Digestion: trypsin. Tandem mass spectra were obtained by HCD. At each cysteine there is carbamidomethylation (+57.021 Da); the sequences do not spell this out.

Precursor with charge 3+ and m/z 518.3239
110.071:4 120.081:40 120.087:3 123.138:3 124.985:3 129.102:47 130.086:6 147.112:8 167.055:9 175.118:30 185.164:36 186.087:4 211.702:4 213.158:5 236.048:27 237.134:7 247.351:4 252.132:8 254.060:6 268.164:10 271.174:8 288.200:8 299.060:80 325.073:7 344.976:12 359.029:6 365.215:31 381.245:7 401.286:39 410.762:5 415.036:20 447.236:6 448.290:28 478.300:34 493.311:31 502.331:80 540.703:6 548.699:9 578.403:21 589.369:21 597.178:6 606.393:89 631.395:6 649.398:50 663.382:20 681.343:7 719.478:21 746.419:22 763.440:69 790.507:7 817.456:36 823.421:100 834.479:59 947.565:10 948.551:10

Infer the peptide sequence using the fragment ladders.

The precursor is at m/z 518.3239, its charge is 3+, and its neutral mass is 1551.950 Da.

y ladder from the C-terminus, baseline water + proton = 19.018:
y1 175.118: +156.100 = R
y2 288.200: +113.082 = L/I
y3 401.286: +113.086 = L/I
y4 502.331: +101.045 = T
y5 649.398: +147.067 = F
y6 763.440: +114.042 = N
y7 834.479: +71.039 = A
y8 947.565: +113.086 = L/I
Subtract the last y ion from the whole peptide (MH+): 605.39 = residues left unassigned

Beginning at a proton (1.007), read the b ions from the N-terminus:
b 493.311: +492.304 = residues left unassigned
b 606.393: +113.082 = L/I
b 719.478: +113.085 = L/I
b 790.507: +71.029 = A

Putting the steps together: [492.304]LLANFTLLR. This is not a full sequence. I and L are not distinguished.

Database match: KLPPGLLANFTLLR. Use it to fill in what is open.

492.304 = KLPPG (calculated 492.306)
The whole peptide comes to 1551.950 Da, against 1551.950 measured.

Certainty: almost certain
Assigned peaks:
- 120.081: immonium F
- 175.118: y1
- 186.087: int AN
- 252.132: int PPG
- 268.164: int PGL
- 271.174: y2-NH3
- 288.200: y2
- 365.215: int LPPG
- 381.245: int PGLL
- 401.286: y3
- 478.300: int PPGLL
- 493.311: b5
- 502.331: y4
- 578.403: a6
- 589.369: b6-NH3
- 606.393: b6
- 631.395: y5-H2O
- 649.398: y5
- 719.478: b7
- 746.419: y6-NH3
- 763.440: y6
- 790.507: b8
- 817.456: y7-NH3
- 834.479: y7
- 947.565: y8